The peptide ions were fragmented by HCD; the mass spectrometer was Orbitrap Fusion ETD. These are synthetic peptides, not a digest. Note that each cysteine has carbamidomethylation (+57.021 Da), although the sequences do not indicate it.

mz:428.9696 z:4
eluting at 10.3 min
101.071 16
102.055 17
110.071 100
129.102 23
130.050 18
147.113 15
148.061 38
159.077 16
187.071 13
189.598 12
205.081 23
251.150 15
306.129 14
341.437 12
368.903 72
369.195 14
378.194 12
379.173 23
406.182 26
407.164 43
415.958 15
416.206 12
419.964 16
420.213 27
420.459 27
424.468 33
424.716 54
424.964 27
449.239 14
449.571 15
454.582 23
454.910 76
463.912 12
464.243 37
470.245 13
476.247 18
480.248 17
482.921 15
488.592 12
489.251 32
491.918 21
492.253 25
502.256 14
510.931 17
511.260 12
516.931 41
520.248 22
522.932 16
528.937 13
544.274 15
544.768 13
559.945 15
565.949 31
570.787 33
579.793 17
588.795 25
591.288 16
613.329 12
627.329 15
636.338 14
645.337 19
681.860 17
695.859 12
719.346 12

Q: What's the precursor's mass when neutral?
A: 1711.849 Da; that is (m/z − 1.00728) times 4.

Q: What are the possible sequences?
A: QSAHLAQHQRIHTGE
Match probability: 99%

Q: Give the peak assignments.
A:
  101.071 a1
  102.055 imm E
  110.071 imm H
  130.050 y1-H2O
  148.061 y1
  159.077 SA internal
  187.071 y2-H2O
  205.081 y2
  251.150 HL internal
  306.129 y3
  406.182 b4-H2O
  407.164 b4-NH3
  424.468 prec-H2O^4
  424.716 prec-NH3^4
  424.964 prec-NH3^4 13C
  476.247 y12^3
  480.248 y8-H2O^2
  489.251 y8^2
  520.248 b5-NH3
  528.937 y14^3
  544.274 y9-H2O^2
  544.768 y9-NH3^2
  570.787 b10-NH3^2
  579.793 y10-H2O^2
  588.795 y10^2
  591.288 b6-NH3
  627.329 b11-NH3^2
  636.338 y11-H2O^2
  645.337 y11^2
  695.859 b12-NH3^2
  719.346 b7-NH3

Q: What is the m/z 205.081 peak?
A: The ion at m/z 205.081 is y2, corresponding to the last 2 residues (GE), charge 1+.

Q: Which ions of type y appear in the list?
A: y1, y2, y3, y8, y10, y11, y12 and y14.

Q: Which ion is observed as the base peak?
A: For m/z 110.071, the assignment is imm H: the immonium ion of histidine.

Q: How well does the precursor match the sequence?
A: Expected m/z 428.9698; deviation -0.6 ppm.